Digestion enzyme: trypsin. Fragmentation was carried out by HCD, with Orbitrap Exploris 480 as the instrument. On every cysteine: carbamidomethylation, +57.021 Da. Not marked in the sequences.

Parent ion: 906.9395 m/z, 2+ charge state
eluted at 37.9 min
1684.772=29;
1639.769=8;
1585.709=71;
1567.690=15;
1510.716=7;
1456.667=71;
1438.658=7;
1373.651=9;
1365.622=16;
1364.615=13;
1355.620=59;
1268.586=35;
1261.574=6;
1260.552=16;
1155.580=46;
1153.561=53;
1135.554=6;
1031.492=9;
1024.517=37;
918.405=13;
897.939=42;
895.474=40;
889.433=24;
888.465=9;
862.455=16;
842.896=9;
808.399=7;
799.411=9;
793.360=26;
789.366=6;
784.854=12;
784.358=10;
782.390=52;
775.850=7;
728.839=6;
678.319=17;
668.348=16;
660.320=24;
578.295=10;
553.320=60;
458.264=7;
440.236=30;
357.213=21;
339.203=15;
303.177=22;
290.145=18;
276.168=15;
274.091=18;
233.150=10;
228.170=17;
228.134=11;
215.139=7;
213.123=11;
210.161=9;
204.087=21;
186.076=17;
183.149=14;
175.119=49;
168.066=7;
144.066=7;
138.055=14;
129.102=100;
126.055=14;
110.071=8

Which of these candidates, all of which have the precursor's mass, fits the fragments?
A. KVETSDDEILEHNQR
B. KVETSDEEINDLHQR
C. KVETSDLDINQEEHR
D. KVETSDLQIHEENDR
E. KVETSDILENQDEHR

Answer: B

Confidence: 99%
Fragment assignments: 110.071 [immonium H]; 175.119 [y(1)]; 210.161 [b(2)-H2O]; 228.134 [internal IN]; 228.170 [b(2)]; 303.177 [y(2)]; 339.203 [b(3)-H2O]; 357.213 [b(3)]; 440.236 [y(3)]; 458.264 [b(4)]; 553.320 [y(4)]; 660.320 [b(6)]; 668.348 [y(5)]; 678.319 [y(11)++]; 728.839 [y(12)++]; 782.390 [y(6)]; 784.358 [y(13)-H2O++]; 784.854 [y(13)-H2O++ 13C]; 789.366 [b(7)]; 793.360 [y(13)++]; 842.896 [y(14)++]; 895.474 [y(7)]; 897.939 [parent-H2O++]; 918.405 [b(8)]; 1024.517 [y(8)]; 1031.492 [b(9)]; 1135.554 [y(9)-H2O]; 1153.561 [y(9)]; 1260.552 [b(11)]; 1268.586 [y(10)]; 1355.620 [y(11)]; 1373.651 [b(12)]; 1438.658 [y(12)-H2O]; 1456.667 [y(12)]; 1567.690 [y(13)-H2O]; 1585.709 [y(13)]; 1684.772 [y(14)]